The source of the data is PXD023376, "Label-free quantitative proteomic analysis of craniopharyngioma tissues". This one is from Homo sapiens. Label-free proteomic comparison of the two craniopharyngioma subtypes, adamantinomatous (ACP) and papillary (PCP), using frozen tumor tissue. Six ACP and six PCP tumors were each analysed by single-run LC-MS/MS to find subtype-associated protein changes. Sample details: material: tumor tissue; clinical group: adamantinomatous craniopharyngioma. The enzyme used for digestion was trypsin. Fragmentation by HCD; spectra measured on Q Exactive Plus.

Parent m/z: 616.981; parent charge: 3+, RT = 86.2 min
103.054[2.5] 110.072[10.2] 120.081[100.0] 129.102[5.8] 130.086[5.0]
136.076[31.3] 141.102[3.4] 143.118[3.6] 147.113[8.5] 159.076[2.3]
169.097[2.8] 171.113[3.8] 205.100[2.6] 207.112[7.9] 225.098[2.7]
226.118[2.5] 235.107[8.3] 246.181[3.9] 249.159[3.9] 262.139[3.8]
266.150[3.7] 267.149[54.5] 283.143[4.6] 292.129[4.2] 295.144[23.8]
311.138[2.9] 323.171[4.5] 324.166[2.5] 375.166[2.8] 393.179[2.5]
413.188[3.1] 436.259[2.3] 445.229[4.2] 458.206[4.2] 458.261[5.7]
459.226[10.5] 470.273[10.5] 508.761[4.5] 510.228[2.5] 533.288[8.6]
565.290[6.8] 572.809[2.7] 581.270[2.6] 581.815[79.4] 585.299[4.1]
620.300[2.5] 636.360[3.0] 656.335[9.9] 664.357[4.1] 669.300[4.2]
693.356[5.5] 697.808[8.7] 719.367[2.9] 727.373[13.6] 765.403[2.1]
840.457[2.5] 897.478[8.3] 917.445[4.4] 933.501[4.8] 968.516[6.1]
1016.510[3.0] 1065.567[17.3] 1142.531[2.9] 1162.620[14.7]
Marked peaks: 147.113 -> y1, 246.181 -> y2, 470.273 -> y4, 585.299 -> y5, 656.335 -> y6, 727.373 -> y7, 840.457 -> y8, 897.478 -> y9, 968.516 -> y10, 1065.567 -> y11, 533.288 -> y11++, 1162.620 -> y12, 581.815 -> y12++, 295.144 -> b2, 458.206 -> b3, 129.102 -> y1-H2O, 130.086 -> y1-NH3, 572.809 -> y12-H2O++, 669.300 -> b6-H2O, 267.149 -> a2, 141.102 -> internal PA-CO, 143.118 -> internal GL-CO, 159.076 -> internal GT, 169.097 -> internal PA, 171.113 -> internal GL, 207.112 -> internal YA-CO, 225.098 -> internal SH, 226.118 -> internal PAG, 235.107 -> internal YA, 266.150 -> internal PPA, 283.143 -> internal FY-CO, 292.129 -> internal YAG, 311.138 -> internal FY, 323.171 -> internal PPAG, 324.166 -> internal SHV, 393.179 -> internal YAGT, 436.259 -> internal PPAGL, 110.072 -> imm H, 120.081 -> imm F, 136.076 -> imm Y
ID: FFYAGTPPAGLAADSHVK
Confidence: firm
Modified residues: none
Theoretical neutral mass: 1847.9206 Da
Explained intensity: 83%
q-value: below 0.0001
Protein: Endonuclease domain-containing 1 protein (ENDOD1, O94919)
Measured neutral mass: 1847.921 Da
Order taken from the database: A4-T6, S15-H16